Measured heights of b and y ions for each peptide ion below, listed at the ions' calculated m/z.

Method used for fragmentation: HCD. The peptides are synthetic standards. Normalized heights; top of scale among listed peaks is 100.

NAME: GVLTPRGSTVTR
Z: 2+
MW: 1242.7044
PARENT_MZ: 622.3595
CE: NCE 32
[1087.622] 11 = y10, [1069.600] 29 = b11, [968.552] 20 = b10, [873.490] 6 = y8, [869.484] 9 = b9
[768.436] 3 = b8, [624.383] 8 = b6, [620.336] 23 = y6, [593.849] 2 = y11^2, [563.315] 3 = y5
[544.315] 9 = y10^2, [487.773] 9 = y9^2, [476.283] 3 = y4, [437.249] 28 = y8^2, [375.235] 2 = y3
[371.229] 21 = b4, [276.167] 5 = y2, [270.181] 43 = b3, [175.119] 100 = y1, [157.097] 22 = b2
$$$$

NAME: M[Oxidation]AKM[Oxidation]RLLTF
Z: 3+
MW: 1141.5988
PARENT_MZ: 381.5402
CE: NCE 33
[796.439] 2 = y6, [650.311] 2 = b5, [489.267] 2 = b8^2, [438.743] 10 = b7^2, [382.201] 18 = b6^2
[325.659] 32 = b5^2, [267.134] 10 = y2, [219.080] 8 = b2, [166.086] 100 = y1
$$$$

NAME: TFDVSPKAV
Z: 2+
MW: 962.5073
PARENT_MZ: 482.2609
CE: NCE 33
[862.467] 7 = y8, [715.398] 81 = y7, [600.372] 24 = y6, [501.303] 48 = y5, [414.271] 100 = y4
[364.150] 45 = b3, [317.218] 24 = y3, [249.123] 43 = b2, [189.123] 6 = y2, [118.086] 7 = y1
$$$$